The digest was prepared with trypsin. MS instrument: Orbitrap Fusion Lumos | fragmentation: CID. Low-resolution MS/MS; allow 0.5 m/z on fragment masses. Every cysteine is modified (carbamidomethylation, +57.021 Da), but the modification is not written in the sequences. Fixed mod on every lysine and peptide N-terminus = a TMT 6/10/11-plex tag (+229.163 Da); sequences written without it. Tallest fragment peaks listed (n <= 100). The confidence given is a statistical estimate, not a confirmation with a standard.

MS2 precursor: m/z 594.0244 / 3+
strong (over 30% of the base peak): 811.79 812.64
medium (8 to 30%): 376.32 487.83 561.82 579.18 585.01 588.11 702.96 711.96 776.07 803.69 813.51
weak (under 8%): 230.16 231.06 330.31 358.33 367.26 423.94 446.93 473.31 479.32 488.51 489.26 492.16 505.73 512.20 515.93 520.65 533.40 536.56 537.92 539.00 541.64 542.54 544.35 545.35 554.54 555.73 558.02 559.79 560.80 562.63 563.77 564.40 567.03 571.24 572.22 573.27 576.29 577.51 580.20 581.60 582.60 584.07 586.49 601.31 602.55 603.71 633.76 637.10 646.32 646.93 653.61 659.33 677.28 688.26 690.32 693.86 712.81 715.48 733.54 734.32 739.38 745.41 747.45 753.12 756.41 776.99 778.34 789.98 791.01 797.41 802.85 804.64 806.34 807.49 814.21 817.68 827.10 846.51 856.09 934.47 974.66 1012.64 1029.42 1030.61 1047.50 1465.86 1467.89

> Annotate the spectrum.
376.32 y1 +K | 733.54 y2 +K | 367.26 y2++ | 423.94 y3++ +I | 487.83 y4++ +Q | 646.32 y7++ +STE | 711.96 y8++ +M | 747.45 y9++ +A | 489.26 b3 +GAM | 576.29 b4 +S | 677.28 b5 +T | 806.34 b6 +E | 934.47 b7 +Q | 659.33 b5-H2O | 702.96 b9++ or y8-H2O++ | 588.11 precursor-H2O+++ | 807.49 b6 13C

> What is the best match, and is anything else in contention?
  GAMSTEQIKK, 99%

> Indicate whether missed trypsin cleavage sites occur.
No cut occurred after K9, so the count is 1.